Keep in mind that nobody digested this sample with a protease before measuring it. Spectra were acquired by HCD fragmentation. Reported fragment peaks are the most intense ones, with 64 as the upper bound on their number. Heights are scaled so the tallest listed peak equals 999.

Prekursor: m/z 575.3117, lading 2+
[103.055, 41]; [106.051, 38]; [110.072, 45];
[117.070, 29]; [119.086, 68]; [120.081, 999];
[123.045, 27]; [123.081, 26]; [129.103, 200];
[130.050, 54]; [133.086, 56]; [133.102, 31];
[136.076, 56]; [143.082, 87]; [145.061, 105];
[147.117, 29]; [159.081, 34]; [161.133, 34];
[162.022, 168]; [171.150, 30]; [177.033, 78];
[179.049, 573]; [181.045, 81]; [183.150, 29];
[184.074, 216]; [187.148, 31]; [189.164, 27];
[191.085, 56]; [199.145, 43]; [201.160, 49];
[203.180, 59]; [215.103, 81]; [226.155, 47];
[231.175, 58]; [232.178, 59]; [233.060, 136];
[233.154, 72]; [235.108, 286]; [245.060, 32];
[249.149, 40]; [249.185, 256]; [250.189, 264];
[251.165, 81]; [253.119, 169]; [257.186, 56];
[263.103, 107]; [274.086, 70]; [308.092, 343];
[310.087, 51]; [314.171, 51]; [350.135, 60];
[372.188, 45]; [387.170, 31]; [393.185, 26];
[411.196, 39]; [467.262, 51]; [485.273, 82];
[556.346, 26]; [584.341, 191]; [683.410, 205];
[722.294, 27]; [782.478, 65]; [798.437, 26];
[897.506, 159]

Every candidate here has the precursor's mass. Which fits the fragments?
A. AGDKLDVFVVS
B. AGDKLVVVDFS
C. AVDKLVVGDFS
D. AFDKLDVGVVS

Choice B, AGDKLVVVDFS. Totals of matched b and y ions: 3 for A, 8 for B, 4 for C and 1 for D.

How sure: 0.99
Peaks accounted for:
106.051 → y1
120.081 → imm. F
235.108 → y2-H2O
253.119 → y2
314.171 → int. VVD
350.135 → y3-H2O
372.188 → b4
467.262 → b5-H2O
485.273 → b5
556.346 → a6
584.341 → b6
683.410 → b7
782.478 → b8
897.506 → b9